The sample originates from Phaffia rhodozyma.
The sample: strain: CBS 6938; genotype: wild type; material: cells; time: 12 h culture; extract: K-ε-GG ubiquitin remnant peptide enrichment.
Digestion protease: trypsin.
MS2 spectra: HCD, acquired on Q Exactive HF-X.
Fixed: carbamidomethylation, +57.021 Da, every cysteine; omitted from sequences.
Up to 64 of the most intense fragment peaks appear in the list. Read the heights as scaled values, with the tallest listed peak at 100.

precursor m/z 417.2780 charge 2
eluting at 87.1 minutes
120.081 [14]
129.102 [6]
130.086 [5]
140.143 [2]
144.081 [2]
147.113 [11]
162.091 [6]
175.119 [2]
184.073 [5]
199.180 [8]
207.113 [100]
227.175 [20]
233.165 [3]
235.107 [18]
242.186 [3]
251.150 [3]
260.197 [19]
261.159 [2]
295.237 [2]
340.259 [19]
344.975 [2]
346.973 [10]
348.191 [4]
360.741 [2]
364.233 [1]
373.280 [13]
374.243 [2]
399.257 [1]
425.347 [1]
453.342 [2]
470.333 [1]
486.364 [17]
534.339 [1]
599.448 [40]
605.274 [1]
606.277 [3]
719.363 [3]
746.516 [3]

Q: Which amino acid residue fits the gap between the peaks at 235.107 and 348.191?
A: The gap is 113.084, which matches leucine or isoleucine (L/I), residue mass 113.084.

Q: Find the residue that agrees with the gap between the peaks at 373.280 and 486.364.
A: The gap equals 113.084 and corresponds to leucine or isoleucine (L/I), which has a residue mass of 113.084.

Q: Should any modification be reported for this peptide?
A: No, nothing to report.

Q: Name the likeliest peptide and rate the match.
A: {"SFLLLLK": "near certain"}

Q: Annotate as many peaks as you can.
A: imm(F) (120.081); y1-H2O (129.102); y1-NH3 (130.086); y1 (147.113); LL-CO internal (199.180); a2 (207.113); LL internal (227.175); FL-CO internal (233.165); b2 (235.107); y2-H2O (242.186); y2 (260.197); FL internal (261.159); LLL internal (340.259); b3 (348.191); y3 (373.280); FLL internal (374.243); LLLL internal (453.342); y4 (486.364); y5 (599.448); y6 (746.516)

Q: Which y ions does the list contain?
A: y1, y2, y3, y4, y5 and y6.

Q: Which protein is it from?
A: Uncharacterized conserved protein (A0A0F7SF54), residues 681 to 687.